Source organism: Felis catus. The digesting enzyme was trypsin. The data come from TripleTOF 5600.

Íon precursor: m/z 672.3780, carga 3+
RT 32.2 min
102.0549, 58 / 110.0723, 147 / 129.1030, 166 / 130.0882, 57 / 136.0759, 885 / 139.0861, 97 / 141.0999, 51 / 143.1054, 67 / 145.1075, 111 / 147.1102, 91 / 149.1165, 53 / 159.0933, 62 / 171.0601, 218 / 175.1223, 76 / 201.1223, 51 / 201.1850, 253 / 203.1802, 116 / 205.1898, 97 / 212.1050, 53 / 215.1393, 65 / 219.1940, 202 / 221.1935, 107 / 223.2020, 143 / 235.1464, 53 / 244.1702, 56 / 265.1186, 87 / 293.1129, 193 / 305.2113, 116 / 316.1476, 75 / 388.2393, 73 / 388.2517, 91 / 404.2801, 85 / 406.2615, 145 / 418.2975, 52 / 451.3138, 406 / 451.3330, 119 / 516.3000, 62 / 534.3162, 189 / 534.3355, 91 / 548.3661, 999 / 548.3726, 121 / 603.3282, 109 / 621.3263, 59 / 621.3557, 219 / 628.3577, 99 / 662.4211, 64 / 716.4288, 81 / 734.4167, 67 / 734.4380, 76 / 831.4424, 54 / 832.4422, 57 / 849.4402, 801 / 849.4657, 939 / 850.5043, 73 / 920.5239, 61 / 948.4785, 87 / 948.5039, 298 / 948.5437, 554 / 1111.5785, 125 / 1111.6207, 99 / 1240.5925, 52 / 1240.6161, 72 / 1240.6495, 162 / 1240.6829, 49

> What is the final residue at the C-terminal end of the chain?
Lysine, symbol K.

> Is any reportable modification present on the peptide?
Yes. Reportable: an iTRAQ 8-plex tag on the N-terminus and an iTRAQ 8-plex tag on K12.

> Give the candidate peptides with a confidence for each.
[+304.2054]-TQSLDVYELNPK[+304.2054] [high]

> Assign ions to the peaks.
y1 451.31
y2 548.37
y3 662.42
y4 2+ 388.25
b1 406.26
b2 534.32
b3 621.36
b4 734.44
b5 849.47
b6 948.54
b7 1111.58
b8 1240.65
b2-H2O 516.30
b4-H2O 716.43
b5-H2O 831.44
b5-NH3 832.44
int(SL) 201.12
int(NP) 212.11
int(YE-CO) 265.12
int(YE) 293.11
Imm-E 102.05
Imm-Y 136.08
tag ion 305.21